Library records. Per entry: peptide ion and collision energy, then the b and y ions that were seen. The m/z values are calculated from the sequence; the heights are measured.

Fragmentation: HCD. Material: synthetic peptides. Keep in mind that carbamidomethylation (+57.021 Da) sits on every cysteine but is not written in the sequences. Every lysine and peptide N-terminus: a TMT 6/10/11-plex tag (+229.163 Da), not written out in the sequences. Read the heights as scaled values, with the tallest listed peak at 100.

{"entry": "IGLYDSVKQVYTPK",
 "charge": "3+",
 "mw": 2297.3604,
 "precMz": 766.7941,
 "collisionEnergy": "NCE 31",
 "m_z": [343.254, 376.276, 400.276, 473.328, 513.360, 574.376, 661.416, 667.908, 676.423, 731.937, 737.440, 754.466, 781.471, 791.450, 811.980, 836.508, 863.003, 893.511, 913.527, 950.053, 964.567, 977.551, 978.564],
 "ab": [29, 14, 7, 79, 14, 21, 21, 43, 7, 57, 50, 100, 64, 57, 14, 21, 36, 21, 43, 7, 14, 7, 57],
 "assignment": ["b1", "y1", "b2", "y2", "b3", "y3", "y7^2+", "b8^2+", "b4", "b9^2+", "y4", "y9^2+", "b10^2+", "b5", "y10^2+", "y5", "b11^2+", "y11^2+", "b12^2+", "y12^2+", "y6", "b7", "y13^2+"]}

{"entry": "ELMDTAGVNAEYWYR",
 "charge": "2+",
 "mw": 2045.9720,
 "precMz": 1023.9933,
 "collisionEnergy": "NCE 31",
 "m_z": [175.119, 338.182, 359.213, 472.297, 524.262, 603.337, 687.325, 718.364, 816.367, 819.412, 887.405, 890.449, 947.471, 1001.448, 1046.539, 1100.516, 1157.537, 1160.582, 1228.575, 1231.619, 1329.622, 1360.662, 1444.649, 1523.725, 1575.690, 1688.774],
 "ab": [37, 11, 90, 57, 11, 31, 37, 100, 4, 17, 6, 18, 17, 12, 16, 3, 13, 5, 9, 4, 25, 7, 5, 2, 3, 1],
 "assignment": ["y1", "y2", "b1", "b2", "y3", "b3", "y4", "b4", "y5", "b5", "y6", "b6", "b7", "y7", "b8", "y8", "y9", "b9", "y10", "b10", "y11", "b11", "y12", "b12", "y13", "y14"]}

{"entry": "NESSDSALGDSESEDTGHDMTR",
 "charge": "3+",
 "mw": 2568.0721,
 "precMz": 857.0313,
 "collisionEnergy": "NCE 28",
 "m_z": [276.167, 330.150, 358.661, 407.207, 409.185, 466.698, 473.256, 522.234, 560.288, 574.735, 659.293, 682.773, 716.314, 740.286, 762.347, 768.797, 817.362, 849.379, 904.374, 920.416, 932.389, 1033.500, 1061.432, 1081.943, 1090.521, 1148.464, 1205.548, 1277.506, 1292.580, 1364.538, 1421.623, 1479.565, 1536.587],
 "ab": [7, 18, 11, 10, 36, 15, 8, 21, 11, 32, 12, 33, 20, 11, 30, 21, 27, 19, 14, 100, 26, 51, 15, 15, 15, 40, 28, 17, 11, 14, 11, 13, 21],
 "assignment": ["y2", "y5^2+", "y6^2+", "y3", "y7^2+", "y8^2+", "b2", "y4", "b3", "y10^2+", "y5", "y12^2+", "y6", "y13^2+", "b5", "y14^2+", "y7", "b6", "y17^2+", "b7", "y8", "b8", "y9", "b19^2+", "b9", "y10", "b10", "y11", "b11", "y12", "b12", "y13", "y14"]}

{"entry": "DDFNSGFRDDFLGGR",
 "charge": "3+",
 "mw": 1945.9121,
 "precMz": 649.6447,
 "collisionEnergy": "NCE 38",
 "m_z": [175.119, 232.140, 289.162, 345.197, 402.246, 460.224, 468.238, 541.773, 549.314, 570.283, 584.783, 607.292, 613.799, 642.296, 664.341, 670.821, 699.810, 721.335, 744.355, 773.344, 779.368, 801.868, 808.367, 829.886, 858.397, 865.389, 886.908, 1012.457],
 "ab": [52, 9, 38, 27, 23, 90, 3, 3, 99, 6, 9, 31, 8, 18, 36, 5, 100, 23, 46, 24, 27, 24, 8, 7, 10, 18, 12, 4],
 "assignment": ["y1", "y2", "y3", "b1", "y4", "b2", "y8^2+", "y9^2+", "y5", "y10^2+", "b8^2+", "b3", "y11^2+", "b9^2+", "y6", "y12^2+", "b10^2+", "b4", "y13^2+", "b11^2+", "y7", "y14^2+", "b5", "b12^2+", "b13^2+", "b6", "b14^2+", "b7"]}

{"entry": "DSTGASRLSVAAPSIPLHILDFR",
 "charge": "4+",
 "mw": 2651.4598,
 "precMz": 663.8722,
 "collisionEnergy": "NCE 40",
 "m_z": [175.119, 322.187, 345.197, 400.724, 432.229, 437.214, 452.738, 457.266, 505.793, 533.277, 550.298, 552.796, 602.330, 637.849, 661.335, 663.382, 673.367, 721.894, 748.367, 765.410, 800.441, 821.952, 870.478, 913.525, 927.020, 1010.578, 1210.694, 1274.690, 1345.727, 1529.812],
 "ab": [13, 100, 5, 14, 2, 3, 4, 2, 4, 2, 17, 5, 13, 48, 4, 35, 69, 15, 2, 74, 25, 20, 4, 15, 7, 38, 2, 2, 5, 2],
 "assignment": ["y1", "y2", "b1", "y6^2+", "b2", "y3", "b7^2+", "y7^2+", "y8^2+", "b3", "y4", "b9^2+", "b10^2+", "b11^2+", "b5", "y5", "b12^2+", "b13^2+", "b6", "b14^2+", "y6", "b15^2+", "b16^2+", "y7", "b17^2+", "y8", "y10", "b11", "b12", "b14"]}

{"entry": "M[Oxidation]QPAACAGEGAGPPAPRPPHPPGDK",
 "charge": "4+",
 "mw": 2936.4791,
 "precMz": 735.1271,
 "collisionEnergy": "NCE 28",
 "m_z": [323.192, 371.718, 376.276, 498.951, 505.264, 531.302, 550.309, 573.988, 592.995, 636.009, 645.377, 655.016, 663.878, 673.354, 678.695, 699.396, 732.039, 732.693, 742.430, 744.391, 747.923, 796.449, 824.960, 854.744, 860.478, 888.989, 904.422, 953.510, 975.459, 982.021, 1017.540, 1032.480, 1098.536, 1161.523, 1218.544, 1289.582, 1346.603],
 "ab": [6, 81, 8, 3, 11, 78, 36, 8, 19, 8, 8, 8, 6, 11, 8, 6, 6, 6, 11, 28, 42, 100, 78, 3, 17, 42, 17, 6, 14, 14, 6, 6, 22, 6, 3, 8, 19],
 "assignment": ["y4^2+", "y5^2+", "y1", "y12^3+", "b2", "y13^3+", "y14^3+", "y15^3+", "y16^3+", "y17^3+", "y4", "y18^3+", "y10^2+", "b4", "y19^3+", "y11^2+", "y20^3+", "b20^3+", "y5", "b5", "y12^2+", "y13^2+", "y14^2+", "b24^3+", "y15^2+", "y16^2+", "b6", "y17^2+", "b7", "y18^2+", "y19^2+", "b8", "b20^2+", "b9", "b10", "b11", "b12"]}

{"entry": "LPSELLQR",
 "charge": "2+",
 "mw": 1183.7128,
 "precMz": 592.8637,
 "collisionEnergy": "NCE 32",
 "m_z": [175.119, 303.178, 343.254, 416.262, 421.740, 440.307, 527.339, 529.346, 656.382, 658.388, 745.420, 769.466, 842.473, 882.550, 1010.608],
 "ab": [24, 2, 71, 2, 2, 1, 2, 14, 23, 2, 3, 24, 100, 18, 10],
 "assignment": ["y1", "y2", "b1", "y3", "y7^2+", "b2", "b3", "y4", "b4", "y5", "y6", "b5", "y7", "b6", "b7"]}

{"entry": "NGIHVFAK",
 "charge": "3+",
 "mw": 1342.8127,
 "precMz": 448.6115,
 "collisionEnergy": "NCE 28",
 "m_z": [297.694, 326.192, 375.727, 376.276, 401.235, 415.758, 447.313, 449.261, 484.779, 514.319, 594.381, 651.378, 693.450, 750.446],
 "ab": [2, 100, 24, 13, 6, 4, 34, 8, 2, 53, 67, 17, 17, 1],
 "assignment": ["y3^2+", "b4^2+", "b5^2+", "y1", "b2", "y5^2+", "y2", "b6^2+", "b7^2+", "b3", "y3", "b4", "y4", "b5"]}

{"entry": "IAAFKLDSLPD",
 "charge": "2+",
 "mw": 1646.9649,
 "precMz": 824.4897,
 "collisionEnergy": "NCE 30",
 "m_z": [231.098, 343.254, 344.182, 414.291, 485.328, 495.331, 551.873, 609.387, 632.397, 652.903, 709.445, 757.971, 989.655, 1016.583, 1163.651, 1217.766, 1234.688, 1304.798, 1305.725, 1417.882],
 "ab": [24, 16, 2, 7, 5, 7, 7, 78, 3, 47, 100, 7, 2, 1, 2, 1, 2, 2, 5, 2],
 "assignment": ["y2", "b1", "y3", "b2", "b3", "b5^2+", "b6^2+", "b7^2+", "b4", "b8^2+", "b9^2+", "b10^2+", "b5", "y7", "y8", "b7", "y9", "b8", "y10", "b9"]}